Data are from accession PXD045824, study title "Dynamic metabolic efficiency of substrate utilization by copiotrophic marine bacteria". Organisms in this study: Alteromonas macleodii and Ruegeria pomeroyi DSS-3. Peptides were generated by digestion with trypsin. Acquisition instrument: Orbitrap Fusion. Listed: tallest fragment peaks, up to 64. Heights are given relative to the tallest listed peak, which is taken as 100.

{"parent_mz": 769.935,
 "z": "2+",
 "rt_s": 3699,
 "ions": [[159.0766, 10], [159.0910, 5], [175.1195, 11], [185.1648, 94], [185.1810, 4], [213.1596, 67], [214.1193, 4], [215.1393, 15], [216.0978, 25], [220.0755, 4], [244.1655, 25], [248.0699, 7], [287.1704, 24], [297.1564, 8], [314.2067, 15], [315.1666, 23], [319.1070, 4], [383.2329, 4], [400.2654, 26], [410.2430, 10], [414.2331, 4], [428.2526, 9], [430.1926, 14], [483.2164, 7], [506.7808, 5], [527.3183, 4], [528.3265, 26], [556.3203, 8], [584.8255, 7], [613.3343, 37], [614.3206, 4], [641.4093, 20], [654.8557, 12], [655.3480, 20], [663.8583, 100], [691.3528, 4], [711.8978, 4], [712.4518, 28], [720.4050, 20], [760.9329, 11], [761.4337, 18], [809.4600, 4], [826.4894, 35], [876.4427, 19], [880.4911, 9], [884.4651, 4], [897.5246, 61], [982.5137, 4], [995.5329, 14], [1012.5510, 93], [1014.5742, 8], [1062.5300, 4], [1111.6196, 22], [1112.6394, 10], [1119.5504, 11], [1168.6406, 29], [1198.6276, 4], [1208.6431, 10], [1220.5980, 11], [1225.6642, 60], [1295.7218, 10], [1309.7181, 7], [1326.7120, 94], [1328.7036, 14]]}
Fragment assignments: 244.1655 is y2 +PK | 400.2654 is y3 +R | 528.3265 is y4 +Q | 641.4093 is y5 +L | 712.4518 is y6 +A | 826.4894 is y7 +N | 897.5246 is y8 +A | 1012.5510 is y9 +D | 506.7808 is y9²⁺ | 1111.6196 is y10 +V | 556.3203 is y10²⁺ | 1168.6406 is y11 +G | 584.8255 is y11²⁺ | 1225.6642 is y12 +G | 613.3343 is y12²⁺ | 1326.7120 is y13 +T | 663.8583 is y13²⁺ | 720.4050 is y14²⁺ +L | 213.1596 is b2 +VL | 314.2067 is b3 +T | 428.2526 is b5 +GG | 527.3183 is b6 +V | 1295.7218 is b13 | 809.4600 is y7-NH3 | 880.4911 is y8-NH3 | 995.5329 is y9-NH3 | 1208.6431 is y12-NH3 | 654.8557 is y13-H2O²⁺ | 655.3480 is y13-NH3²⁺ | 711.8978 is y14-NH3²⁺ | 410.2430 is b5-H2O | 185.1648 is a2 | 760.9329 is parent-H2O²⁺ | 159.0766 is internal TG | 214.1193 is internal GGV | 215.1393 is internal LT | 216.0978 is internal TGG | 315.1666 is internal TGGV | 761.4337 is parent-H2O²⁺+i
Leading candidate: VLTGGVDANALQRPK - very strong, 99%
Chemical formula: C66H115N21O21
Calculated mass: 1537.8576 Da
Share of listed intensity explained: 85%
Taxon: Ruegeria pomeroyi
Neutral mass: 1537.855 Da
Residues whose order the peaks leave open: P14-K15